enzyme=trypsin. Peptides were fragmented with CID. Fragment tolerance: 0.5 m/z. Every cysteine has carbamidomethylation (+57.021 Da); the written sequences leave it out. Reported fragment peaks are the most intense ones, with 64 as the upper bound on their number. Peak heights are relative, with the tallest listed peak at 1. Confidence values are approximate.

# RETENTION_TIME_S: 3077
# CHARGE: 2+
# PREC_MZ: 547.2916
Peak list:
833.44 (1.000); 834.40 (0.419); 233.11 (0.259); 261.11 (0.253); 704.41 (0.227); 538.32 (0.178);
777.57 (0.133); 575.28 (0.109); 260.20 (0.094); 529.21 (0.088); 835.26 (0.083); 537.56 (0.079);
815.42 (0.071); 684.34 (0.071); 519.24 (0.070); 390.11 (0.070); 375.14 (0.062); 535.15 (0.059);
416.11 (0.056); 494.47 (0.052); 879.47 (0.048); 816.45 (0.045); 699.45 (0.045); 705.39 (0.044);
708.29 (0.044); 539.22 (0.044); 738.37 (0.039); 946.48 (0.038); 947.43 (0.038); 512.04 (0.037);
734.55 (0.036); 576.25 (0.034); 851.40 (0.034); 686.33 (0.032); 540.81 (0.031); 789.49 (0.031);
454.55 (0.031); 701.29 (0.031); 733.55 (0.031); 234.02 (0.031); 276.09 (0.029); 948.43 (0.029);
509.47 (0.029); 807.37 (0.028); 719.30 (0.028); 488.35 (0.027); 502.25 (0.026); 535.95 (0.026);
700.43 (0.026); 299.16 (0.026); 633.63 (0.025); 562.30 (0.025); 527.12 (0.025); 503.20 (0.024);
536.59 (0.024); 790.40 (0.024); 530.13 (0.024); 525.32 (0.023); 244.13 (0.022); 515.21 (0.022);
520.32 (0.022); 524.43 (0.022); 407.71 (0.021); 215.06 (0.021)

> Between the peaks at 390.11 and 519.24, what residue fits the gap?
The peaks are 129.13 apart, matching glutamate (E) with residue mass 129.04.

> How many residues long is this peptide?
The peptide is 9 residues long.

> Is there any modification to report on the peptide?
No modification to report.

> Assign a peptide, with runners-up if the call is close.
* FLEESIDIK | very high

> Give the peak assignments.
833.44: y_7 | 233.11: a_2 | 261.11: b_2 | 704.41: y_6 | 538.32: precursor-H2O²⁺ | 575.28: y_5 | 260.20: y_2 | 815.42: y_7-H2O | 519.24: b_4 | 390.11: b_3 | 375.14: y_3 | 705.39: y_6 iso1 | 946.48: y_8 | 576.25: y_5 iso1 | 686.33: y_6-H2O | 701.29: b_6-H2O | 719.30: b_6 | 488.35: y_4 | 520.32: b_4 iso1